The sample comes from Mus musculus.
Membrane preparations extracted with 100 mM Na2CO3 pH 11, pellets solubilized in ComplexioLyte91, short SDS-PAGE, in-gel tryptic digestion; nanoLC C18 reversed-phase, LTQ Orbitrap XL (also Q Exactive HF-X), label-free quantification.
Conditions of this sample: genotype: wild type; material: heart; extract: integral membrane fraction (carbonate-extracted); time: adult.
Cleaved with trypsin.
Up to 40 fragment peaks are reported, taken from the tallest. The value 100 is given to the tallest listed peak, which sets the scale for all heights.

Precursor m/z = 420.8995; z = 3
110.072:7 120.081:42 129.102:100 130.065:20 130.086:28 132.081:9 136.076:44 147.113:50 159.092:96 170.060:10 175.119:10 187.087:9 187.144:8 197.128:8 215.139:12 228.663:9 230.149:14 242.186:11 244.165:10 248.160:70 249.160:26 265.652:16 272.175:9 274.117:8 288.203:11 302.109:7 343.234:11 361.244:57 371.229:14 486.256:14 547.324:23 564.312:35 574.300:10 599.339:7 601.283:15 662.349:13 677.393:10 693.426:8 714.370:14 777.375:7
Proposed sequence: LKELDDWLTK
Match confidence: 99%
Calculated monoisotopic mass: 1259.6762 Da
Precursor error: +0.4 ppm
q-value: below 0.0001
Observed mass: 1259.677 Da
Ions assigned: y(1)-H2O 129.10; y(1)-NH3 130.09; y(1) 147.11; imm. W 159.09; int LT-CO 187.14; int LT-H2O 197.13; int LT 215.14; y(2)-H2O 230.15; b(2) 242.19; y(2) 248.16; y(4)-NH3(2+) 265.65; a(3) 343.23; y(3) 361.24; b(3) 371.23; int KELD 486.26; y(4) 547.32; y(9)(2+) 574.30; b(5) 599.34; y(5) 662.35; b(6) 714.37; y(6) 777.38